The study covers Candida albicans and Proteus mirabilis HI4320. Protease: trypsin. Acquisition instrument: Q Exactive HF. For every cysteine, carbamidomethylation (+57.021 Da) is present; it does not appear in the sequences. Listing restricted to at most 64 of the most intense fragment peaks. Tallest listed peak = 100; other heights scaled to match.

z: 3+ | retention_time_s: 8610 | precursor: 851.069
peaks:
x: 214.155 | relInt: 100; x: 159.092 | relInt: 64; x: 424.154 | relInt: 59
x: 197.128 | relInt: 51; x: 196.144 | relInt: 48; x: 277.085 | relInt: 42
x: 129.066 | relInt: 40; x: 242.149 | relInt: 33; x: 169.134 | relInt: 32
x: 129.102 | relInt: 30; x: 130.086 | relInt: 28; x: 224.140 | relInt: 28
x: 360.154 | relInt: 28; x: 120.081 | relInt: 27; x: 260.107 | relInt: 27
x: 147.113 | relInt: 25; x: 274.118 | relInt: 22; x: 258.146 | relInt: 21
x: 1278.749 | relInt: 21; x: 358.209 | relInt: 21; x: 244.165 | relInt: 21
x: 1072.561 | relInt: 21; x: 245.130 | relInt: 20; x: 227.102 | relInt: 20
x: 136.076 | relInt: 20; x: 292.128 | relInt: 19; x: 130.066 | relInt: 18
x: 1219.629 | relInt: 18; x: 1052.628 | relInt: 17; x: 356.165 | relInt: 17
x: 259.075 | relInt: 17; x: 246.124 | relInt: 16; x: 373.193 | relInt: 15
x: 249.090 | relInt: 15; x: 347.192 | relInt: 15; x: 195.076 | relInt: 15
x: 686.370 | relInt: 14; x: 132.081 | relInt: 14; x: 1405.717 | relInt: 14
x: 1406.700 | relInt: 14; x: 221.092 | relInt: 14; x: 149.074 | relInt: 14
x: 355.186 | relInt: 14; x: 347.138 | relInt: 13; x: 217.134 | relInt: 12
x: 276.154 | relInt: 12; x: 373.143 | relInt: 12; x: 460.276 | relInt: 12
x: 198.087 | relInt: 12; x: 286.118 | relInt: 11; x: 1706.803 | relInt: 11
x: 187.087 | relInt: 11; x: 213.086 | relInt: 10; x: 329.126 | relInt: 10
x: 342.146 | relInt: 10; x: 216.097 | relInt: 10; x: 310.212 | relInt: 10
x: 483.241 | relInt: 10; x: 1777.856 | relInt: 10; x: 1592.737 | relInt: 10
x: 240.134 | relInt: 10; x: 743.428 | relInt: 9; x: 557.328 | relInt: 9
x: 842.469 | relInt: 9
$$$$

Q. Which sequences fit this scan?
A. QIMQSWADGEWFTERPELAEK - 99%

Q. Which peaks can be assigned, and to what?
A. F immonium 120.081; y1-H2O 129.102; y2-NH3²⁺ 130.066; y1-NH3 130.086; y1 147.113; W immonium 159.092; a2 214.155; b2-H2O 224.140; b2 242.149; y2-H2O 258.146; y2 276.154; int(MQS-H2O) 329.126; int(MQS) 347.138; y3 347.192; b3-NH3 356.165; b3 373.193; y4 460.276; b4-H2O 483.241; y6 686.370; y7 842.469; y9 1072.561; y10 1219.629; y11 1405.717; y14 1706.803; y15 1777.856

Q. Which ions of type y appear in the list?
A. y1, y2, y3, y4, y6, y7, y9, y10, y11, y14 and y15.

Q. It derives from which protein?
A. Aconitate hydratase B (acnB, B4F0Y3, Proteus mirabilis), residues 145 to 165.

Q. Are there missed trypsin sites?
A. The peptide contains none.